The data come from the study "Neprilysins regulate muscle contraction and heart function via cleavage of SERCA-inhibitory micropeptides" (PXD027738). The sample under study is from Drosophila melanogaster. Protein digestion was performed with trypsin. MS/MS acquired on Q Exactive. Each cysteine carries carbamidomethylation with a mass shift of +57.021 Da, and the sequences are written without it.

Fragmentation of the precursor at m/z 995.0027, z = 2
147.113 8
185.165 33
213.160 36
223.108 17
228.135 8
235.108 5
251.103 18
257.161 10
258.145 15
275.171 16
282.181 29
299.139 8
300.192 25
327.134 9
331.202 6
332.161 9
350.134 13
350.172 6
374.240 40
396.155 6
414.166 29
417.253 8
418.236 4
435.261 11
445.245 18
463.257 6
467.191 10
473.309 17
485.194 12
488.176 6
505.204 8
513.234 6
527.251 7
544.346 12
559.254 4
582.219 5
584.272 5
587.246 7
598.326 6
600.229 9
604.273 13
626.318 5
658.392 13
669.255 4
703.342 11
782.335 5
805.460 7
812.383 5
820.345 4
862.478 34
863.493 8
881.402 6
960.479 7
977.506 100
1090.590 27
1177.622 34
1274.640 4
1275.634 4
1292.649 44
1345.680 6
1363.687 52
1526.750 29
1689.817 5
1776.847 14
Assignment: IVSYYADSIN[+0.9840]GFNAVVQK
Posterior probability: 99%
Could also be: none in contention
PTMs: deamidation on N10
Elemental formula: C91H137N21O29
Monoisotopic mass: 1987.9891 Da
Cleavages seen: 16 of 17
From protein: Cuticular protein 64Ad (Cpr64Ad, Q9VZF9)
Position in protein: 187-204
Neutral mass: 1987.991 Da
Order not shown by the fragments: I1-V2
Identified fragments:
147.113 8 y1
185.165 33 a2
213.160 36 b2
223.108 17 SY-CO internal
228.135 8 VQ internal
235.108 5 YA internal
251.103 18 SY internal
257.161 10 y2-H2O
258.145 15 y2-NH3
275.171 16 y2
282.181 29 b3-H2O
299.139 8 YY-CO internal
300.192 25 b3
327.134 9 YY internal
331.202 6 unassigned
332.161 9 VSY-H2O internal
350.134 13 YAD internal
350.172 6 VSY internal
374.240 40 y3
396.155 6 SYY-H2O internal
414.166 29 SYY internal
417.253 8 unassigned
418.236 4 unassigned
435.261 11 a4
445.245 18 b4-H2O
463.257 6 b4
467.191 10 unassigned
473.309 17 y4
485.194 12 unassigned
488.176 6 unassigned
505.204 8 unassigned
513.234 6 VSYY internal
527.251 7 unassigned
544.346 12 y5
559.254 4 unassigned
582.219 5 unassigned
584.272 5 unassigned
587.246 7 unassigned
598.326 6 a5
600.229 9 unassigned
604.273 13 unassigned
626.318 5 b5
658.392 13 y6
669.255 4 unassigned
703.342 11 unassigned
782.335 5 unassigned
805.460 7 y7
812.383 5 b7
820.345 4 unassigned
862.478 34 y8
863.493 8 unassigned
881.402 6 b8-H2O
960.479 7 y9-NH3
977.506 100 y9
1090.590 27 y10
1177.622 34 y11
1274.640 4 y12-H2O
1275.634 4 y12-NH3
1292.649 44 y12
1345.680 6 y13-H2O
1363.687 52 y13
1526.750 29 y14
1689.817 5 y15
1776.847 14 y16